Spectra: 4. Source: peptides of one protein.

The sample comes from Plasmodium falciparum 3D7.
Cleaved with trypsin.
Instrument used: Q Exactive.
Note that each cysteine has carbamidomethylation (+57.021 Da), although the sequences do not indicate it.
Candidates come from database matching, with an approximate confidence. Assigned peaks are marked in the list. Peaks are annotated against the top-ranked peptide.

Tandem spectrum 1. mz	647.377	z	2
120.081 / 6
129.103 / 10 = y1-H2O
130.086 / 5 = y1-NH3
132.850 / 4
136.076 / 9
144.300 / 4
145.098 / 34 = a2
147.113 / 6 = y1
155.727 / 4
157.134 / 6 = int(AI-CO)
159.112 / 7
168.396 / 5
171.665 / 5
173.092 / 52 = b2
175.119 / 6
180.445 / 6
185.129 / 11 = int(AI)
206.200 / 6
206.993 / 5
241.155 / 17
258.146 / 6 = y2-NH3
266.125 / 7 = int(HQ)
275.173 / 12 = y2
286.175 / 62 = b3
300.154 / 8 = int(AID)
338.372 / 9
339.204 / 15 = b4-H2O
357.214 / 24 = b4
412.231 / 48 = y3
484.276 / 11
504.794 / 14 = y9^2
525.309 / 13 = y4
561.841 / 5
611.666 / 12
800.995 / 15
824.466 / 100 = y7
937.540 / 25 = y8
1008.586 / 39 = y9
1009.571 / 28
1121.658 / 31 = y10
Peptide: TAIAIDAIIHQK, 0.99

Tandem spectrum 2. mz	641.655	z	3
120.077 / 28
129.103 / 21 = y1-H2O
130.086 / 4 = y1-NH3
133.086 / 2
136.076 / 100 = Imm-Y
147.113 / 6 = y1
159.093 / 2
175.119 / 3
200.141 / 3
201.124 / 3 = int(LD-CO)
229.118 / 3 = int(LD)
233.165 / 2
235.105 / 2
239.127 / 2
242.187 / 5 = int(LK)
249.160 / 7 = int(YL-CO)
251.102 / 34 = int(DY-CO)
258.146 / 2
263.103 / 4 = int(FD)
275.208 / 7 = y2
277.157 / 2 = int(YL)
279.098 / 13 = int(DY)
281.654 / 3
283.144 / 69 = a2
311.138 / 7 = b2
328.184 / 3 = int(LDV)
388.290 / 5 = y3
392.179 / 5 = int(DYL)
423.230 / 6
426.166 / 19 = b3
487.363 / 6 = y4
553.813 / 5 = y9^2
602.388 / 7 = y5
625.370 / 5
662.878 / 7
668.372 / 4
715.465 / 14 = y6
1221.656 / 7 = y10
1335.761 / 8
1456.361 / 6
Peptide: YFDYLDNNYLDVLKK, 0.99

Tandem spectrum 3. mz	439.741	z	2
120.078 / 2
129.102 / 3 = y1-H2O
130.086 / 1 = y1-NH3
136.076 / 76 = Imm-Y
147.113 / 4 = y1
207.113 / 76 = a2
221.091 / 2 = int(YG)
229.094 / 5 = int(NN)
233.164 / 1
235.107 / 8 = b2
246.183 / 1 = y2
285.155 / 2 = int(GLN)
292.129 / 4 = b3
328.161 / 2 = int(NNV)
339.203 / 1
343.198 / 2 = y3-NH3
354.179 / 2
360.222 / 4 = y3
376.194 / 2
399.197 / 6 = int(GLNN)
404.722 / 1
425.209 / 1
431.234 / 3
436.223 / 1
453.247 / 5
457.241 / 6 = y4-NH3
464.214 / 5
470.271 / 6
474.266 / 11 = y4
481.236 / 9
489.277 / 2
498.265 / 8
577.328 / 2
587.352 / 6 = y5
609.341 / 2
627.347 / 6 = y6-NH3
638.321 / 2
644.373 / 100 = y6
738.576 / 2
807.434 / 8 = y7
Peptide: AYGLNNVK, 0.99

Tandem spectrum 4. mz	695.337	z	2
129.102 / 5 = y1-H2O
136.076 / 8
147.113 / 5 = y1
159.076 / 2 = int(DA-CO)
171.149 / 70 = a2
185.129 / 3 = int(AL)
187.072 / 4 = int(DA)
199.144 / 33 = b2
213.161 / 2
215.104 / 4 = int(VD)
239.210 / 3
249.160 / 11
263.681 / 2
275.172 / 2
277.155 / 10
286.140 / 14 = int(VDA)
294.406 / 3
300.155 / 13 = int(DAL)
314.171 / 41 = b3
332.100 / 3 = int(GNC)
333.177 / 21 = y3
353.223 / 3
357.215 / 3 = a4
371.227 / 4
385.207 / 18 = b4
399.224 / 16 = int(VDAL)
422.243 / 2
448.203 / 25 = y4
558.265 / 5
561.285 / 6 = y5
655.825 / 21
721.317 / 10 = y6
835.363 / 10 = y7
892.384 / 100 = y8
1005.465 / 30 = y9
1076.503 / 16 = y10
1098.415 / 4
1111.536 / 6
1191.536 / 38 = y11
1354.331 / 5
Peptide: VVDALGNCIDGEK, 0.99

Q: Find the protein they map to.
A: ATP synthase subunit alpha (PF3D7_0217100, O96252).

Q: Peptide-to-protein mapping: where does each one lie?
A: AYGLNNVK (74-81), VVDALGNCIDGEK (146-158), TAIAIDAIIHQK (215-226), YFDYLDNNYLDVLKK (508-522).

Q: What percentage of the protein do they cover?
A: Out of 551 residues, 48; that is 9%.